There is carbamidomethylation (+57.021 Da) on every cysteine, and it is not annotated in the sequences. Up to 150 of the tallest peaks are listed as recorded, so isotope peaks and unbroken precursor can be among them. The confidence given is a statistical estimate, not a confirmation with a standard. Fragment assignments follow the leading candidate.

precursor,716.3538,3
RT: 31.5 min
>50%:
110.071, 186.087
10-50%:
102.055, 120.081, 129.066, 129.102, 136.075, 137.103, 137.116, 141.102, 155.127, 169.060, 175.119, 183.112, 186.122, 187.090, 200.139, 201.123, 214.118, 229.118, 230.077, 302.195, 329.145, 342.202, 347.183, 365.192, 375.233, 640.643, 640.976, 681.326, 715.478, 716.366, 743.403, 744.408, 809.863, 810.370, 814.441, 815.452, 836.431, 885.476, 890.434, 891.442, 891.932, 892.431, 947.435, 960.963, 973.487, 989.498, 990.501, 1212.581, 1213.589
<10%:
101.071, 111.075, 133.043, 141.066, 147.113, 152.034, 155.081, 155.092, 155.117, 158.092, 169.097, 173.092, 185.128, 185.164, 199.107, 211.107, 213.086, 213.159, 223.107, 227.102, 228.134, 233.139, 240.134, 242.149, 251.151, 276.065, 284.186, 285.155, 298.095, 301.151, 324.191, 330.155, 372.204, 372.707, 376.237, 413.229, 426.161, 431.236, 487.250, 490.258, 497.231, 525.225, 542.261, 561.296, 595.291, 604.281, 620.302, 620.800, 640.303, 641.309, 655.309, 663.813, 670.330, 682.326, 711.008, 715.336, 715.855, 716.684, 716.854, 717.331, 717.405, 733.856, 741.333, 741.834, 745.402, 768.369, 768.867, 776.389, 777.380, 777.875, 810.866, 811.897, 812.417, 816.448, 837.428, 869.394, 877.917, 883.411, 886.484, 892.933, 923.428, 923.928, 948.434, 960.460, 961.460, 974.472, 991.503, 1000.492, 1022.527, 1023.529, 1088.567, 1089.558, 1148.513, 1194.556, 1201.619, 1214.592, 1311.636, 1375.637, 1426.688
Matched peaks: 155.127 [y(1)]; 302.195 [y(2)]; 431.236 [y(3)]; 681.326 [y(5)]; 810.370 [y(6)]; 947.435 [y(7)]; 776.389 [y(12)++]; 891.932 [y(14)++]; 960.460 [y(15)++]; 640.643 [y(15)+++]; 228.134 [b(2)]; 365.192 [b(3)]; 525.225 [b(4)]; 733.856 [b(12)++]; 777.380 [b(13)++]; 923.428 [b(15)++]; 137.116 [y(1)-H2O]; 284.186 [y(2)-H2O]; 413.229 [y(3)-H2O]; 883.411 [y(14)-NH3++]; 211.107 [b(2)-NH3]; 347.183 [b(3)-H2O]; 768.369 [b(13)-H2O++]; 200.139 [a(2)]; 497.231 [a(4)]; 102.055 [imm E]; 110.071 [imm H]; 120.081 [imm F]; 133.043 [imm C(cam)]; 136.075 [imm Y]; 111.075 [imm H M+1]; 640.976 [y(15)+++ M+1]; 641.309 [y(15)+++ M+2]; 682.326 [y(5) M+1]; 768.867 [b(13)-H2O++ M+1]; 777.875 [b(13)++ M+1]; 892.431 [y(14)++ M+1]; 892.933 [y(14)++ M+2]; 923.928 [b(15)++ M+1]; 948.434 [y(7) M+1]; 960.963 [y(15)++ M+1]; 961.460 [y(15)++ M+2]
Best hit: NLHCALR[Label:13C(6)15N(4)]PLDHESYEFK[Label:13C(6)15N(2)] (very strong)
Calculated mass: 2146.0385 Da | Explained intensity: 37% | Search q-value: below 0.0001 | Protein: Poly [ADP-ribose] polymerase 2 (PARP2, Q9UGN5) | Position in protein: 364-380 | Protein's organism: Homo sapiens | Order not fixed by the main ion series: N1-L2, L6-D10

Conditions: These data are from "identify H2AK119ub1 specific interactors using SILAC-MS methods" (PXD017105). The analysed material came from Homo sapiens. The proteins were cleaved with trypsin. Mass spectrometer: Q Exactive. Fragmentation method: HCD.